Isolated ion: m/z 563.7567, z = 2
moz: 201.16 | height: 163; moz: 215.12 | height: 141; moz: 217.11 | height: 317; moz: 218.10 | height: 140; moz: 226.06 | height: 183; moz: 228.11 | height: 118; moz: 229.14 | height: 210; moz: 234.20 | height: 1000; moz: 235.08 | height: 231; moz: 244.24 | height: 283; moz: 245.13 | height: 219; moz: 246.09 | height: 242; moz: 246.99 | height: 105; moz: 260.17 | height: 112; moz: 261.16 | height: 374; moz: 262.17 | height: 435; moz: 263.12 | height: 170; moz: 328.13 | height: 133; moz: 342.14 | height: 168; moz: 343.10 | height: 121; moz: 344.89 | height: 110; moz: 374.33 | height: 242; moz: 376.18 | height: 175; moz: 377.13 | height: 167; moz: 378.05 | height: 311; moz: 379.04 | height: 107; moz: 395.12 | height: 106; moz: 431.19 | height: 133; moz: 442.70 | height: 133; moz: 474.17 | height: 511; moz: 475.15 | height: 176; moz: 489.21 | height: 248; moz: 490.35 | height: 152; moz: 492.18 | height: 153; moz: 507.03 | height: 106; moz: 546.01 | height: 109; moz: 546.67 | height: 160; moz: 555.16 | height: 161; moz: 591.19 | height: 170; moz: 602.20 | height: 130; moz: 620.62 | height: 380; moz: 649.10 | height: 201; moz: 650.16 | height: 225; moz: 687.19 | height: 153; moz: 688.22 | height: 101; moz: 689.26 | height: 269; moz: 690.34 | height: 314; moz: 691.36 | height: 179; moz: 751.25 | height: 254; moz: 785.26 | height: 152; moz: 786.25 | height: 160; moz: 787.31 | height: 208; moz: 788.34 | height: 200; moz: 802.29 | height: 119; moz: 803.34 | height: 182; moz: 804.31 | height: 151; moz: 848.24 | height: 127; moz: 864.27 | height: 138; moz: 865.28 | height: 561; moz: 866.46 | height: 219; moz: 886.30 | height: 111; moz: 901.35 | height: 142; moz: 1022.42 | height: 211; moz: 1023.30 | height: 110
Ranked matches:
#1 NFNMMDLNK	0.99
Chemical formula: C47H75N13O15S2; Calculated monoisotopic mass: 1125.4947 Da; Share of listed intensity explained: 31%; Bonds covered: 5 of 8; Organism: Bacillus subtilis; Order not fixed by the main ion series: N1-F2, M5-D6, N8-K9
Peaks accounted for: 234.20 (a2), 244.24 (b2-H2O or y2-NH3), 261.16 (y2), 262.17 (b2), 374.33 (y3), 376.18 (b3), 489.21 (y4 or b4-H2O), 507.03 (b4 or y8^2), 620.62 (y5), 751.25 (y6), 865.28 (y7)

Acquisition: Sample species: Bacillus subtilis subsp. subtilis NCIB 3610 = ATCC 6051 = DSM 10. Sample conditions: strain: NCIB 3610; material: pellicle biofilm cells; time: 28 h. Proteolytic enzyme: trypsin. Method used for fragmentation: HCD. Fragments were measured at unit resolution, so match them within 0.5 m/z.